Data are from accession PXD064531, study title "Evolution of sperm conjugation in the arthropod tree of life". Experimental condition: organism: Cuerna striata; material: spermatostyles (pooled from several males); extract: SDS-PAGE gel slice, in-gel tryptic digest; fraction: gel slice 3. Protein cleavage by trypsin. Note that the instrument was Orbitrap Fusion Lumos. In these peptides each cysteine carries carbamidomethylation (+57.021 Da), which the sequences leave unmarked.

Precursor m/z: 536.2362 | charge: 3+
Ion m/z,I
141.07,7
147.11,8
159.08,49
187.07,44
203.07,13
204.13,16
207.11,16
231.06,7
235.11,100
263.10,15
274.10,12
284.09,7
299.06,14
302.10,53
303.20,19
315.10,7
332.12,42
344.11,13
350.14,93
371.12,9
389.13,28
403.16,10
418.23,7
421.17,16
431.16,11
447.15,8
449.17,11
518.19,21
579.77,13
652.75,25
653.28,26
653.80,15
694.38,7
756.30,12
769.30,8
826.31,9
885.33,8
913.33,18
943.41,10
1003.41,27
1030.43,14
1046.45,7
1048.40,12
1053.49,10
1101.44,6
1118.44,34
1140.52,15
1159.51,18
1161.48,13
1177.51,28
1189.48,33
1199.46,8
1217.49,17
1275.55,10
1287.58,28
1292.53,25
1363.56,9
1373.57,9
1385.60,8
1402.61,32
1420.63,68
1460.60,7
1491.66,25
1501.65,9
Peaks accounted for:
mz,ion
147.11,y1
204.13,y2
303.20,y3
418.23,y4
694.38,y6
579.77,y10++
1420.63,y12
1491.66,y13
187.07,b2
302.10,b3
449.17,b4
913.33,b8
1189.48,b10
1460.60,b13
1053.49,y9-H2O
1140.52,y10-H2O
1402.61,y12-H2O
284.09,b3-H2O
431.16,b4-H2O
518.19,b5-H2O
159.08,a2
274.10,a3
421.17,a4
885.33,a8
1161.48,a10
207.11,int(FS-CO)
235.11,int(FS)
263.10,int(DF)
332.12,int(DFS-H2O)
350.14,int(DFS)
Ranking:
1) DADFSPIEYLDVGK and a calcium ion in place of two protons (+37.947 Da), position not fixed by the fragments - 0.90
Precursor neutral mass: 1605.687 Da